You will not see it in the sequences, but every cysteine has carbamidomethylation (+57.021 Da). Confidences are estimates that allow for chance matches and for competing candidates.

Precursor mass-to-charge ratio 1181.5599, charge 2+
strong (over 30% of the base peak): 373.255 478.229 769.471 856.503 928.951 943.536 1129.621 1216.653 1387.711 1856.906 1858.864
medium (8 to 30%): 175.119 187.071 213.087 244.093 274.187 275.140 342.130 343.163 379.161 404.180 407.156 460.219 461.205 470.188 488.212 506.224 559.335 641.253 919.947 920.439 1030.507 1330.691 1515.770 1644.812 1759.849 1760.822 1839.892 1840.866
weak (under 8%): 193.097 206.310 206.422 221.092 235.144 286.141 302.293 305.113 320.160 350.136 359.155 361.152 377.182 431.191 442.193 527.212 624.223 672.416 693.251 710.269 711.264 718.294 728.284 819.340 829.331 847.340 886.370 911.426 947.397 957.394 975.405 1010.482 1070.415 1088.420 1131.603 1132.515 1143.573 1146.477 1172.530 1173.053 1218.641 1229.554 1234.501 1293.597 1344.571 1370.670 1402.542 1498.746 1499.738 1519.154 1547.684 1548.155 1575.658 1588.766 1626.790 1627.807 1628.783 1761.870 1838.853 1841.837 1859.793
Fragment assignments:
* 175.119 = y1
* 187.071 = internal GE
* 193.097 = internal GY-28
* 213.087 = internal PD
* 221.092 = internal GY
* 244.093 = internal GEG
* 274.187 = y2
* 286.141 = b3
* 342.130 = internal PDE
* 343.163 = b4
* 350.136 = internal EGY
* 361.152 = internal SWS
* 373.255 = y3
* 407.156 = internal GEGY
* 470.188 = internal PDEQ
* 478.229 = a5
* 488.212 = b5-18
* 506.224 = b5
* 527.212 = internal PDEQG
* 559.335 = y4
* 641.253 = internal PDEQGN
* 672.416 = y5
* 769.471 = y6
* 829.331 = b8-18
* 847.340 = b8
* 856.503 = y7
* 919.947 = y16-18^2
* 920.439 = y16-17^2
* 928.951 = y16^2
* 943.536 = y8
* 957.394 = b9-18
* 975.405 = b9
* 1010.482 = y17^2
* 1129.621 = y9
* 1146.477 = b11
* 1173.053 = precursor-17^2
* 1216.653 = y10
* 1330.691 = y11
* 1387.711 = y12
* 1402.542 = b13-17
* 1498.746 = y13-17
* 1499.738 = y13-17 iso1
* 1515.770 = y13
* 1626.790 = y14-18
* 1627.807 = y14-18 iso1
* 1644.812 = y14
* 1759.849 = y15
* 1856.906 = y16
Best candidate: VGEGYPDEQGNSWSSPLWVVR - very high
Chemical formula: C106H152N28O34
Mass error: +1.1 ppm
Bonds covered: 18 of 20
Protein: Uncharacterized protein (Esi_0003_0047, D7FVV2)

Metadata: Organism: Ectocarpus siliculosus. The sample: strain: Ec32; material: histones from isolated nuclei; extract: acid-extracted histones, SDS-PAGE gel band, protease digest. Protein cleavage by trypsin. The instrument in this experiment was Q Exactive HF-X; ions were fragmented by HCD.